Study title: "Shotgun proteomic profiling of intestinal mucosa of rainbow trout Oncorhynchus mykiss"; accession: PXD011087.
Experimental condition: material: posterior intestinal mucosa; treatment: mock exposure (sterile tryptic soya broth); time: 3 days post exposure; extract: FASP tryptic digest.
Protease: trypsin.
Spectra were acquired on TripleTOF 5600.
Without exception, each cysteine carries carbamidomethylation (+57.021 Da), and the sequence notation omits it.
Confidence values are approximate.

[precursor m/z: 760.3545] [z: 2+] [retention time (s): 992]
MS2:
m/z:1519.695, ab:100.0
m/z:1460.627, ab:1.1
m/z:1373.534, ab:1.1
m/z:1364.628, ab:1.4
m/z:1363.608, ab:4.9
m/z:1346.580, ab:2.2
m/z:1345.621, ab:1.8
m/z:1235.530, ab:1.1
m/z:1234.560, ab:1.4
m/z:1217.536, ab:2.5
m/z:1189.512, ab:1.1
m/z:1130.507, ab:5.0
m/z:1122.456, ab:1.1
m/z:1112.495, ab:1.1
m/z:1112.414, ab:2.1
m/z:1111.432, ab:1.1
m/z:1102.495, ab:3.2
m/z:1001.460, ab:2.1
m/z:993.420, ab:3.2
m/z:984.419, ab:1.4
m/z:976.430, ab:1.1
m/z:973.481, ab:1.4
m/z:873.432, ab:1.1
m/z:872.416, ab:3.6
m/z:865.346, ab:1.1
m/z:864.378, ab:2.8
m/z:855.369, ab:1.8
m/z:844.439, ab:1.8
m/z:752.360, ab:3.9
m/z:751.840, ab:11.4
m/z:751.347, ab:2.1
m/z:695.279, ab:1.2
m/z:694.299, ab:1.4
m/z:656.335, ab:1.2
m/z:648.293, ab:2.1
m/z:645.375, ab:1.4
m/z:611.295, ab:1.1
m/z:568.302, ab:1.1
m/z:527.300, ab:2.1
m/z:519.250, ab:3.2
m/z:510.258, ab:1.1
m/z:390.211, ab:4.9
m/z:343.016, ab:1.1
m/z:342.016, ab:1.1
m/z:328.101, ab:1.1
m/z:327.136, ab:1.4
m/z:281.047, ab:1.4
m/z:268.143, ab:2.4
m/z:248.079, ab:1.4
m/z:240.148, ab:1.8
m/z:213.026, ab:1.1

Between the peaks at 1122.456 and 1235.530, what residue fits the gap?
Between the peaks lies a gap of 113.074, matching leucine or isoleucine (L/I), for which the residue mass is 113.084.

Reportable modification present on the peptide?
No modification to report.

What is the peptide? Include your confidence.
RQLEESEEESQR
Confidence: 99%
Alternative assignments: none close

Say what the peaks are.
268.143 b2-NH3
390.211 y3
510.258 b4-NH3
519.250 y4
527.300 b4
648.293 y5
656.335 b5
751.347 prec-H2O++
751.840 prec-NH3++
855.369 b7-NH3
864.378 y7
872.416 b7
984.419 b8-NH3
993.420 y8
1001.460 b8
1112.495 b9-H2O
1122.456 y9
1130.507 b9
1217.536 b10
1235.530 y10
1345.621 b11
1346.580 y11-NH3
1363.608 y11

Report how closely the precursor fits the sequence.
The calculated m/z equals 760.3528; accordingly, the error equals +2.2 ppm.

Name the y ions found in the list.
y3, y4, y5, y7, y8, y9, y10 and y11.

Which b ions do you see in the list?
b4, b5, b7, b8, b9, b10 and b11.

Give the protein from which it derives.
Myosin heavy chain 11 (LOC110485728, A0A8C7P4U3), residues 1889 to 1900; it is shared, with other genes numbering 1.